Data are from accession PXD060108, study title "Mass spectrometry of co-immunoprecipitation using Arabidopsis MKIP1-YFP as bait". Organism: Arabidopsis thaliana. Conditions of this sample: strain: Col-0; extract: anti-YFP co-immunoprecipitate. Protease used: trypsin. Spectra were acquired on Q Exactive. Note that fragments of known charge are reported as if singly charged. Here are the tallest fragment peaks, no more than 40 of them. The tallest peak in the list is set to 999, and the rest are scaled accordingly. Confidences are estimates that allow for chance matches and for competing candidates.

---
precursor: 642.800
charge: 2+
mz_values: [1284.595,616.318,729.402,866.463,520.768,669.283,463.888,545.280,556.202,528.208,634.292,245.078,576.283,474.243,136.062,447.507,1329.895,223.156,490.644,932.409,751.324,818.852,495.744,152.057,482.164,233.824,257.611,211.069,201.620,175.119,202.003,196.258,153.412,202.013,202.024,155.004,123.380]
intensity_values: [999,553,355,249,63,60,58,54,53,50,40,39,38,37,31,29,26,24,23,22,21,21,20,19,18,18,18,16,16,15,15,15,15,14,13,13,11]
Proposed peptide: DESSHIAANGQR (near certain)
Monoisotopic mass: 1283.5854 Da | Cleavages seen: 7 of 11 | Precursor neutral mass: 1283.585 Da
Fragment annotation: 1284.595 prec, 616.318 y6, 729.402 y7, 866.463 y8, 520.768 y10 2+, 669.283 b6, 545.280 y5, 556.202 b5, 528.208 a5, 634.292 prec-NH3 2+, 245.078 b2, 576.283 y11-H2O 2+, 474.243 y4, 175.119 y1